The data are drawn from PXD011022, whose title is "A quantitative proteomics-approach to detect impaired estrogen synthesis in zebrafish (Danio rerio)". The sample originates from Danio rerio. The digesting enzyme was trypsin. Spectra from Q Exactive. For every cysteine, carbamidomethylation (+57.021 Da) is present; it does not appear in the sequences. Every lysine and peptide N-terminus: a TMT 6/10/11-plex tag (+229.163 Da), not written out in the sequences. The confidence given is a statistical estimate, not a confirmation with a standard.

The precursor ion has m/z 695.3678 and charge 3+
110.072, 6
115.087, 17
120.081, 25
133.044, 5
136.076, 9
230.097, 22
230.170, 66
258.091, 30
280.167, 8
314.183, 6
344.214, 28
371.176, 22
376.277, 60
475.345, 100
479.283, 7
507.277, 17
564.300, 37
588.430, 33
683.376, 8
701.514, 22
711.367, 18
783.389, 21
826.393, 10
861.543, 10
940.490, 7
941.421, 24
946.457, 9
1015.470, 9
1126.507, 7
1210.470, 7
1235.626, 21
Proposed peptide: NYGFDDGQPCLIVK
Reliability: 99%
PTMs: only the fixed ones
Monoisotopic mass: 2083.0814 Da
Intensity explained: 83%
Bonds covered: 12 of 13
From protein: Sodium/potassium-transporting ATPase subunit beta (atp1b1a, Q6NYH5)
Position in protein: 168-181
Protein's organism: Danio rerio
Matched peaks: Imm-F = 120.081; Imm-C(cam) = 133.044; Imm-Y = 136.076; int. PC-CO = 230.097; intact tag = 230.170; int. PC = 258.091; b1 = 344.214; int. PCL = 371.176; y1 = 376.277; y2 = 475.345; a2 = 479.283; b2 = 507.277; b3 = 564.300; y3 = 588.430; a4 = 683.376; y4 = 701.514; b4 = 711.367; b5 = 826.393; y5 = 861.543; b6 = 941.421; b8 = 1126.507